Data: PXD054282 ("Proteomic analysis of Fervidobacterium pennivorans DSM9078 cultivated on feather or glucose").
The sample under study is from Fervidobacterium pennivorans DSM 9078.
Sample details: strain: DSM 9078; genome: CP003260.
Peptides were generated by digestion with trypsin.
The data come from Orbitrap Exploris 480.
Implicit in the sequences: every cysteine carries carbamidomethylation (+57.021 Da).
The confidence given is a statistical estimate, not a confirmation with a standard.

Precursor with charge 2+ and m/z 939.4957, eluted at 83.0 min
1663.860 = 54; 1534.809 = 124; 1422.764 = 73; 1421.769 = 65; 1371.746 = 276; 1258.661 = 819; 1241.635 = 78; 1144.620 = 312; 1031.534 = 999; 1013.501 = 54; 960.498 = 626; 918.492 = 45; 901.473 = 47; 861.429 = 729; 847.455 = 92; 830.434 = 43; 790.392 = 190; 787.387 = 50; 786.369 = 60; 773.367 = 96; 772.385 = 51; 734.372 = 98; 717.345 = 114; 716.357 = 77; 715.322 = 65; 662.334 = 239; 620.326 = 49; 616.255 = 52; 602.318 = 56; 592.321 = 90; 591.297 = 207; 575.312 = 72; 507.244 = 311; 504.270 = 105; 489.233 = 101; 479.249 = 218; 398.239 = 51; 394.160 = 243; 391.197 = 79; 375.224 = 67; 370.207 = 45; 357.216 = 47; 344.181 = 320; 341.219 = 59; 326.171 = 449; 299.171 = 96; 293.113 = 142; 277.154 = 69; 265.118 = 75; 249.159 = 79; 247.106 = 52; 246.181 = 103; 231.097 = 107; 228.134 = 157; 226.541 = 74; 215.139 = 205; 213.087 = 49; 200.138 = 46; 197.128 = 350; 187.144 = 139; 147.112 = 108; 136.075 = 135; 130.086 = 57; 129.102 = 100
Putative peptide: LTEYINLAVAQASEEVK (confidence 99%)
Modifications: none
Molecular formula: C83H136N20O29
Monoisotopic mass: 1876.9782 Da
Error: -0.7 ppm
Bond coverage: 15 of 16
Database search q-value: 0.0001
From protein: Uncharacterized protein (Ferpe_1377, H9UD60)
Location: 138-154
Ions assigned:
- 1031.534: y(10)
- 1258.661: y(12)
- 861.429: y(8)
- 960.498: y(9)
- 326.171: b(3)-H2O
- 197.128: b(2)-H2O
- 344.181: b(3)
- 1144.620: y(11)
- 507.244: b(4)
- 1371.746: y(13)
- 394.160: internal TEY
- 662.334: y(6)
- 479.249: a(4)
- 591.297: y(5)
- 215.139: b(2)
- 790.392: y(7)
- 228.134: internal IN
- 293.113: internal EY
- 187.144: a(2)
- 136.075: immonium Y
- 1534.809: y(14)
- 717.345: b(6)-NH3
- 147.112: y(1)
- 231.097: internal TE
- 504.270: y(4)
- 246.181: y(2)
- 489.233: b(4)-H2O
- 129.102: y(1)-H2O
- 734.372: b(6)
- 299.171: internal NLA
- 773.367: y(7)-NH3
- 847.455: b(7)
- 391.197: internal YIN
- 249.159: internal YI-CO
- 1241.635: y(12)-NH3
- 716.357: b(6)-H2O
- 265.118: internal EY-CO
- 277.154: internal YI
- 375.224: y(3)
- 341.219: internal INL
- 130.086: y(1)-NH3
- 602.318: b(5)-H2O
- 1663.860: y(15)
- 772.385: y(7)-H2O
- 398.239: internal NLAV
- 620.326: b(5)
- 213.087: internal TE-H2O
- 357.216: y(3)-H2O
- 901.473: b(8)-NH3
- 200.138: internal IN-CO
- 370.207: internal AVAQ
- 918.492: b(8)
- 830.434: b(7)-NH3